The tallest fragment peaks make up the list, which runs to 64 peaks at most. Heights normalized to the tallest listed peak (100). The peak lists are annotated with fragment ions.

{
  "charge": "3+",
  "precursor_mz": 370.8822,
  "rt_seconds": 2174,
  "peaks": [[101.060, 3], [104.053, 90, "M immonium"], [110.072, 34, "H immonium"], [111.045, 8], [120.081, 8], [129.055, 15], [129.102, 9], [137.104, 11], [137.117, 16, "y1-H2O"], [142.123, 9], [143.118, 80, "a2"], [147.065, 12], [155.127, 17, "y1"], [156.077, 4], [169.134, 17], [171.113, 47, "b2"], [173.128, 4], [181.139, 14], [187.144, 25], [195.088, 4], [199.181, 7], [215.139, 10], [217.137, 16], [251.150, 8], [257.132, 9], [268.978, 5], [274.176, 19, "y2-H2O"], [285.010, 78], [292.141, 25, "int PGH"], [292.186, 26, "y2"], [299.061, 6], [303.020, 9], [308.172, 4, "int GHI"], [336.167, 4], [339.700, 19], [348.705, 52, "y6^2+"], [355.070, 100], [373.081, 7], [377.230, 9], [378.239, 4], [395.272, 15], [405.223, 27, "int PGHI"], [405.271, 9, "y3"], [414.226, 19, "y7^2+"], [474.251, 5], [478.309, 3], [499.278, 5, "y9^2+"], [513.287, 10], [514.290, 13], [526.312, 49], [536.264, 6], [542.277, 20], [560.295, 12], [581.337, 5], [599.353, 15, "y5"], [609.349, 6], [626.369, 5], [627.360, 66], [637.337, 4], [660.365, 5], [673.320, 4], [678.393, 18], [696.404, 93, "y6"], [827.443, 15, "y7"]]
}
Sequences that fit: {"IGIMPGHIHK(+8.01)": "high, 99%"}
Mods: a heavy SILAC label on K10; Calculated mass: 1109.6259 Da; Error: -1.0 ppm; Share of listed intensity explained: 46%; Protein match: Succinate--CoA ligase [ADP/GDP-forming] subunit alpha, mitochondrial (SUCLG1, P53597); Position in protein: 183-192; Protein's organism: Homo sapiens; Observed mass: 1109.625 Da; Stretches of unproven order: G6-H7

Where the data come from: Organism(s): Homo sapiens. Experimental condition: strain: SNU-1; material: cells; health: stomach cancer; fraction: fraction 7. The proteins had been digested by trypsin. Spectra were recorded on Q Exactive using HCD fragmentation.